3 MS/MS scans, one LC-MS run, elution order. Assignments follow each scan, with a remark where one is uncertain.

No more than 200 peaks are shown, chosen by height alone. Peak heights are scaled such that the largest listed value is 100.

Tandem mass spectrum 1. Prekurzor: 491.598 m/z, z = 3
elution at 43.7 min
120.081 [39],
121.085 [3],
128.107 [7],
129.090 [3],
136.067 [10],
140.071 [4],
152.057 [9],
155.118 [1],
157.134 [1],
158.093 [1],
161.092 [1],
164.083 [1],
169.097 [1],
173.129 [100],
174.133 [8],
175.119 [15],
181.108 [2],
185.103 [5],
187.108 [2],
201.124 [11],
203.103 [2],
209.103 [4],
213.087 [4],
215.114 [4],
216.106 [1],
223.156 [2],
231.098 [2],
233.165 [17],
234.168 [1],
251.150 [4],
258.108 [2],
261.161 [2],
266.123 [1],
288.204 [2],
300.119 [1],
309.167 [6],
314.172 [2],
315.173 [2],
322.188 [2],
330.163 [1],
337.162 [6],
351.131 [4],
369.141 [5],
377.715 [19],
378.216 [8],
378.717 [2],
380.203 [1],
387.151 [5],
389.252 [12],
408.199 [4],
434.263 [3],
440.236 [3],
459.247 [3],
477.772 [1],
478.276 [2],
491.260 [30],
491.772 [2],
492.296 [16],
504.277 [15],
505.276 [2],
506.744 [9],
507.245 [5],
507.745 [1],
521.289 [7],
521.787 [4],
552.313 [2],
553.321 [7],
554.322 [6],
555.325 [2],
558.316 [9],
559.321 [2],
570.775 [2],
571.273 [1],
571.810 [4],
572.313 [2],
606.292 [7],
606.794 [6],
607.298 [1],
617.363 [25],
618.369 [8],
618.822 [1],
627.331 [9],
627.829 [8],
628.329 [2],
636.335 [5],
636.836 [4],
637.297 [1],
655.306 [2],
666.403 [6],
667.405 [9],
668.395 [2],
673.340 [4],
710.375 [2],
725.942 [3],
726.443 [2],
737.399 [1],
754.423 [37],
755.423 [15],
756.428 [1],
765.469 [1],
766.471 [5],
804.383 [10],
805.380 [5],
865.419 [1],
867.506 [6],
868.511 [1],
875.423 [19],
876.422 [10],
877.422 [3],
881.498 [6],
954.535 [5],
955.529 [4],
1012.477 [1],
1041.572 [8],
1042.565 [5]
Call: SIETSSIHLDTIR at M+1, 99%
Peak annotations:
- 175.119: y1
- 288.204: y2
- 389.252: y3
- 504.277: y4
- 617.363: y5
- 754.423: y6
- 377.715: y6 2+
- 867.506: y7
- 954.535: y8
- 477.772: y8 2+
- 1041.572: y9
- 521.289: y9 2+
- 571.810: y10 2+
- 636.335: y11 2+
- 201.124: b2
- 330.163: b3
- 158.093: y1-NH3
- 737.399: y6-NH3
- 627.331: y11-H2O 2+
- 173.129: a2
- 203.103: int ET-CO
- 213.087: int ET-H2O
- 223.156: int IH-CO
- 231.098: int ET
- 251.150: int IH
- 174.133: a2 isotope
- 378.216: y6 2+ isotope
- 378.717: y6 2+ 2nd isotope
- 478.276: y8 2+ isotope
- 505.276: y4 isotope
- 521.787: y9 2+ isotope
- 572.313: y10 2+ isotope
- 618.369: y5 isotope
- 627.829: y11-H2O 2+ isotope
- 628.329: y11-H2O 2+ 2nd isotope
- 636.836: y11 2+ isotope
- 755.423: y6 isotope
- 756.428: y6 2nd isotope
- 868.511: y7 isotope

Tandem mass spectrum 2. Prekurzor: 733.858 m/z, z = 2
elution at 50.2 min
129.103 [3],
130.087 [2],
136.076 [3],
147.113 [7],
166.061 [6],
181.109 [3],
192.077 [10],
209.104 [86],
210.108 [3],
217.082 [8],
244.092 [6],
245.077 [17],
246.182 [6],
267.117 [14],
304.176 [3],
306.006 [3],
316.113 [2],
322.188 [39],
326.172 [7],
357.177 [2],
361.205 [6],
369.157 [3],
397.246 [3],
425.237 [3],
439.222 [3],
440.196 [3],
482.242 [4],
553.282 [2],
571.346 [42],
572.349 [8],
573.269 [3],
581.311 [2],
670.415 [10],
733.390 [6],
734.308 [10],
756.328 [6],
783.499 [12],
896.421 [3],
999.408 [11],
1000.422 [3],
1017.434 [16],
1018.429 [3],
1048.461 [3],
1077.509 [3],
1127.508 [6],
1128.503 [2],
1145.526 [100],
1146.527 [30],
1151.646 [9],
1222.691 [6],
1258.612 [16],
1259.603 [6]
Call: AHIPGAVFFDQDK + a sodium ion in place of a proton (+21.982 Da) (site open), 40%
Peak annotations:
- 147.113: y1
- 1145.526: y10
- 573.269: y10 2+
- 1258.612: y11
- 209.104: b2
- 322.188: b3
- 1077.509: b10
- 129.103: y1-H2O
- 130.087: y1-NH3
- 1127.508: y10-H2O
- 304.176: b3-H2O
- 181.109: a2
- 244.092: int QD
- 210.108: b2 isotope
- 1128.503: y10-H2O isotope
- 1146.527: y10 isotope

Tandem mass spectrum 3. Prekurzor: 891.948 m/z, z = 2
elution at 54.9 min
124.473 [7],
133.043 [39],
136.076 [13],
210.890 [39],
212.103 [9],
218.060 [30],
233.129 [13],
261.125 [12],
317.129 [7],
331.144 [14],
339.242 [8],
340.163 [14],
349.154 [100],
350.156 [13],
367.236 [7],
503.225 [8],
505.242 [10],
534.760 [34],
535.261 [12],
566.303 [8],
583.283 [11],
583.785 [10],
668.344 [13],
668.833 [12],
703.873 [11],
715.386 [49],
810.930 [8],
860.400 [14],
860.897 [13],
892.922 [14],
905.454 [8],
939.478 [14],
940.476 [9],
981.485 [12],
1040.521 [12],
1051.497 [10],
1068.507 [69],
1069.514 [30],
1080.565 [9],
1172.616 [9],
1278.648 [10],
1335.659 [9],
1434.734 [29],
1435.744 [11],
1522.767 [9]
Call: YPNQTVVHEPIGVC[Carbamidomethyl]GL, 99%
Peak annotations:
- 349.154: y3
- 505.242: y5
- 715.386: y7
- 981.485: y9
- 1080.565: y10
- 1522.767: y14
- 261.125: b2
- 503.225: b4
- 939.478: b8
- 1068.507: b9
- 534.760: b9 2+
- 583.283: b10 2+
- 1278.648: b11
- 1335.659: b12
- 668.344: b12 2+
- 1434.734: b13
- 331.144: y3-H2O
- 1051.497: b9-NH3
- 233.129: a2
- 1040.521: a9
- 212.103: int PN
- 218.060: int C[Carbamidomethyl]G
- 317.129: int GVC[Carbamidomethyl]
- 340.163: int PNQ
- 367.236: int PIGV
- 133.043: immonium C(cam)
- 136.076: immonium Y
- 350.156: y3 isotope
- 535.261: b9 2+ isotope
- 583.785: b10 2+ isotope
- 940.476: b8 isotope
- 1069.514: b9 isotope
- 1435.744: b13 isotope

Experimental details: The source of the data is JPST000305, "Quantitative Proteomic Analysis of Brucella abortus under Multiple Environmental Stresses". The sample originates from Brucella abortus. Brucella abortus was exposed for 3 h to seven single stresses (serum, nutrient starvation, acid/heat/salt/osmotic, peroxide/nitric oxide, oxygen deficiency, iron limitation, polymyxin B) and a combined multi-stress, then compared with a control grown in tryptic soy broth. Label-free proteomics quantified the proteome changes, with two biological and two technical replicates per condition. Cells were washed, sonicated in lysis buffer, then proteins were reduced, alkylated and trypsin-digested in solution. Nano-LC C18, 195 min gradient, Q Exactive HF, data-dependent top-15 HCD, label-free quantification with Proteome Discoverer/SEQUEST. Sample details: strain: 104-M; material: cells. Protease: trypsin.